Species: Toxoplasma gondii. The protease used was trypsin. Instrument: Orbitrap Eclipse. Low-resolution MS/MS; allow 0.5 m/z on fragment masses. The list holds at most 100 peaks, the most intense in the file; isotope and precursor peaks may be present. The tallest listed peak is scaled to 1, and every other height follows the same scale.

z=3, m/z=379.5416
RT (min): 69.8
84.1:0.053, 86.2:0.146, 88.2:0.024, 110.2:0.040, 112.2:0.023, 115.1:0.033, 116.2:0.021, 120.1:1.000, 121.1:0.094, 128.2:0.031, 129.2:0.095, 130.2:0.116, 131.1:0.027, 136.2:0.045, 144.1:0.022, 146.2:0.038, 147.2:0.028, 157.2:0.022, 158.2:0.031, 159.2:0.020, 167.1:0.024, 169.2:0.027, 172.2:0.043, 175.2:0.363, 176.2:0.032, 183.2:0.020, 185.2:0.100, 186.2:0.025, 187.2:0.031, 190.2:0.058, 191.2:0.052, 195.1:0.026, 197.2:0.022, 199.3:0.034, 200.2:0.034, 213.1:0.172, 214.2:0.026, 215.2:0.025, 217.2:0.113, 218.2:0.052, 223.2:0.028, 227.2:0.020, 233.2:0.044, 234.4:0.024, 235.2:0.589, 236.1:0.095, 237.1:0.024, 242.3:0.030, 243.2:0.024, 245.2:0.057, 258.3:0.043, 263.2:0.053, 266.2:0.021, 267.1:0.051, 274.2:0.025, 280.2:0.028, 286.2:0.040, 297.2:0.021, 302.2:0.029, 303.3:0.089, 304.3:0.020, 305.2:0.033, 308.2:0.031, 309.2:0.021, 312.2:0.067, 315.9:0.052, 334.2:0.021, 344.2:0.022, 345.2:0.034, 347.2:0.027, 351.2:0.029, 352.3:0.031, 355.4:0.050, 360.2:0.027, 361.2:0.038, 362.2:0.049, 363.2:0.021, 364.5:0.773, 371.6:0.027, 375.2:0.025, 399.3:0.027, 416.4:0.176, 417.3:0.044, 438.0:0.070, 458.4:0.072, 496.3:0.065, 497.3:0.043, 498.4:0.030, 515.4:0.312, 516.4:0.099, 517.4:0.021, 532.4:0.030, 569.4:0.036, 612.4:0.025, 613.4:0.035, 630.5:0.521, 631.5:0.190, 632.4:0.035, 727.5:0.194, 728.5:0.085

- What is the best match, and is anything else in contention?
  DFFPDVLKR
Confidence in the match: firm

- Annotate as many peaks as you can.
  86.2 L/I immonium, 120.1 F immonium, 175.2 y1+, 235.2 a2+, 263.2 b2+, 303.3 y2+, 364.5 y6++, 416.4 y3+, 417.3 y3+ isotope, 515.4 y4+, 516.4 y4+ isotope, 630.5 y5+, 631.5 y5+ isotope, 727.5 y6+, 728.5 y6+ isotope

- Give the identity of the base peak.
  That peak, m/z 120.1, is F immonium: the immonium ion of phenylalanine.

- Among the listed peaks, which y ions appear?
  y1, y2, y3, y4, y5 and y6.